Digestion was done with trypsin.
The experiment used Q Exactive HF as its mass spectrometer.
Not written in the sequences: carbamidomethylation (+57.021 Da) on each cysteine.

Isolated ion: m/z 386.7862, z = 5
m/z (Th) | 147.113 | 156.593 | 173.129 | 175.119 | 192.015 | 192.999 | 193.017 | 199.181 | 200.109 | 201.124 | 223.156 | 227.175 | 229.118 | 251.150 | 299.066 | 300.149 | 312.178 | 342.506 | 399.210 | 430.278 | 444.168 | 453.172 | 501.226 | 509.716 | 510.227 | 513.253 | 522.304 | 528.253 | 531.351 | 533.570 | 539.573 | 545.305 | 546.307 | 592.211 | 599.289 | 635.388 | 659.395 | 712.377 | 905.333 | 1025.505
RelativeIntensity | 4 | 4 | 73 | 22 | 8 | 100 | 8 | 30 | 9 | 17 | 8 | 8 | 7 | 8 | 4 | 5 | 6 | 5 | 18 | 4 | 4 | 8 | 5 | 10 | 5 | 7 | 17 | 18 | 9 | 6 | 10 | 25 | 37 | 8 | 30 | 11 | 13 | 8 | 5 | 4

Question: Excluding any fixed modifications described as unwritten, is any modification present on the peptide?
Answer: No, none.

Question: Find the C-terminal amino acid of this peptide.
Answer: Arginine, symbol R.

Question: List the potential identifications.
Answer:
- SLLDSDHHPSEIAESHR [very high, 99%]

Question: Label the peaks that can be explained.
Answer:
- y2²⁺, 156.593
- a2, 173.129
- y1, 175.119
- LL-CO internal, 199.181
- y3²⁺, 200.109
- b2, 201.124
- LL internal, 227.175
- LD internal, 229.118
- y5²⁺, 300.149
- y2, 312.178
- y9³⁺, 342.506
- y3, 399.210
- y13³⁺, 501.226
- y9²⁺, 513.253
- y4, 528.253
- y14³⁺, 539.573
- y5, 599.289
- y6, 712.377
- y9, 1025.505

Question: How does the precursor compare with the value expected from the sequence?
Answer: The mass error is -1.6 ppm, as the calculated m/z is 386.7868.

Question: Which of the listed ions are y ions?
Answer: y1, y2, y3, y4, y5, y6, y9, y13 and y14.

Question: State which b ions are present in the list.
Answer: b2.